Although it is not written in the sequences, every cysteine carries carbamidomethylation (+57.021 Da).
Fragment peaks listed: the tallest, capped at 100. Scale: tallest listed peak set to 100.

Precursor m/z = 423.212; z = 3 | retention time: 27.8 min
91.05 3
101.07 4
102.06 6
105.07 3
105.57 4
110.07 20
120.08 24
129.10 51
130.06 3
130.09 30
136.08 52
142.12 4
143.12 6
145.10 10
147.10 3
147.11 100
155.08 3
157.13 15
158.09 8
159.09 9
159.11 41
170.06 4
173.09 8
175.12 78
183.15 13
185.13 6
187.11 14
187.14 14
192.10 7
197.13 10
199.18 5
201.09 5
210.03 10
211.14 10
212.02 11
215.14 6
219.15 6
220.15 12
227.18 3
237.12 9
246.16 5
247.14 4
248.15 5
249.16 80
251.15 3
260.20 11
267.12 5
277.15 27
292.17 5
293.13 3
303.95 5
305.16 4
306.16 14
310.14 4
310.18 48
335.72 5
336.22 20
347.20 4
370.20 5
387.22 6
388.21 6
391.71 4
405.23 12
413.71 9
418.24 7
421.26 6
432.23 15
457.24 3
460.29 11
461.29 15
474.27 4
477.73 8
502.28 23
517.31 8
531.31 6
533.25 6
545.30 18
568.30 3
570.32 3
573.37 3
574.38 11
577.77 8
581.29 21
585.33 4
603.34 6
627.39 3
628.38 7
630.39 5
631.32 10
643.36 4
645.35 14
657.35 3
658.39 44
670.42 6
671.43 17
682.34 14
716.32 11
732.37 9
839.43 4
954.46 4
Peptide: LAEN[Deamidated]GHNVWAR 98%
Intensity explained: 16% | Backbone bonds with an ion: 9 of 10 | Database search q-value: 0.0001 | Protein's organism: Mus musculus | Measured neutral mass: 1266.614 Da | Order not shown by the fragments: V8-W9
Fragment annotation: Imm-E at 102.06, Imm-H at 110.07, a2 at 157.13, y1-NH3 at 158.09, Imm-W at 159.09, y1 at 175.12, b2 at 185.13, y2 at 246.16, y6++ at 391.71, y8++ at 477.73, y4 at 531.31, y9-H2O++ at 533.25, y10++ at 577.77, y5 at 645.35, y7 at 839.43, y8 at 954.46

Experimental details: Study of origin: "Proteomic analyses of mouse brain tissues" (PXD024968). The biological source of the sample is Mus musculus. The proteins were cleaved with trypsin. Spectra were acquired by HCD fragmentation; the instrument was Q Exactive HF.